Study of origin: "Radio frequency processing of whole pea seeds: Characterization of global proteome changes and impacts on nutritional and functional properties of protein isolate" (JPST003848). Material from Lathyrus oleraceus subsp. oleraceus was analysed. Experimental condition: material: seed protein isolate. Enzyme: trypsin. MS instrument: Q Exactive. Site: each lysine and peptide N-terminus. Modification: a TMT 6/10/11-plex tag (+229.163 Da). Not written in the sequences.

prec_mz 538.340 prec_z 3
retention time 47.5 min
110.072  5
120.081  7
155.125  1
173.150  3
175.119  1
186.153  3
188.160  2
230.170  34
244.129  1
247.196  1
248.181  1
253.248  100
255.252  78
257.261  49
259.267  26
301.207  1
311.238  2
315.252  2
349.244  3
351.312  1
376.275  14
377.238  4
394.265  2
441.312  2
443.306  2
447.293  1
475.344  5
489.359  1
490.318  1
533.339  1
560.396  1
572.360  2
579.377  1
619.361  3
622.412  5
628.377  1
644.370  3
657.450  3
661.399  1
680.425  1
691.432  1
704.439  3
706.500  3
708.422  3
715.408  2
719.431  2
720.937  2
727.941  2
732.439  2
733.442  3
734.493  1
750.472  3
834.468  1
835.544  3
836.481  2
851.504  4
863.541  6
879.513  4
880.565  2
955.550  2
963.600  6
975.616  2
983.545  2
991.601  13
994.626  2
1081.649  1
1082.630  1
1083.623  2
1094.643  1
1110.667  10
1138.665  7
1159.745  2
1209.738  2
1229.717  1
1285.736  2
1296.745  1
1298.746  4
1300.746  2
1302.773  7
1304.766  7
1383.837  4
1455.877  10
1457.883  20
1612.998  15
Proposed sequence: FKEQFVK (0.99)
Formula: C69[13C]12H128N13[15N]3O17
Bond coverage: 6 of 6
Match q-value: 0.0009
Protein: Aldehyde dehydrogenase (KIW84_052623, A0A9D5AFH7)
Species: Pisum sativum
Measured neutral mass: 1611.998 Da
Peak annotations:
ion	m/z
imm. F	120.081
whole tag	230.170
a1	349.244
y1	376.275
b1	377.238
y2	475.344
y3	622.412
a2	706.500
y4-NH3	733.442
b2	734.493
y4	750.472
a3	835.544
b3	863.541
y5	879.513
a4	963.600
b4	991.601
a5	1110.667
b5	1138.665
parent	1612.998